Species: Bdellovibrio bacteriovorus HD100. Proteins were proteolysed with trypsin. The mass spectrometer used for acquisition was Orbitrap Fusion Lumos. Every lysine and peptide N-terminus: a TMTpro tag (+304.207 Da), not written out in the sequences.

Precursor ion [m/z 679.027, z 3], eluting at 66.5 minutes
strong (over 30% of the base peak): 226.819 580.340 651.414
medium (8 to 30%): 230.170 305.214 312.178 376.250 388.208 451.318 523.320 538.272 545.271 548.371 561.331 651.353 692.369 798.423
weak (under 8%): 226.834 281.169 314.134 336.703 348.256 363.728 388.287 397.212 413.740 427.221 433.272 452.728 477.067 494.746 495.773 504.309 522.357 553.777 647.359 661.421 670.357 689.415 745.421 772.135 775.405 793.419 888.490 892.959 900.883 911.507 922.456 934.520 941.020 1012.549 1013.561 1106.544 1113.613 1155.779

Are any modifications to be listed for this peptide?
No reportable modification.

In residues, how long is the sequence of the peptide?
Its length is 15 residues.

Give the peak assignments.
  312.178 y2 +HR
  538.272 y4 +PE
  651.353 y5 +L
  798.423 y6 +F
  911.507 y7 +L
  1012.549 y8 +T
  1113.613 y9 +T
  433.272 b1 +Q
  504.309 b2 +A
  561.331 b3 +G
  692.369 b4 +M
  793.419 b5 +T
  922.456 b6 +E
  775.405 b5-H2O
  1106.544 b8-H2O
  305.214 tag ion
  1013.561 y8 isotope

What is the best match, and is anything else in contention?
QAGMTETTLFLPEHR
How sure: near certain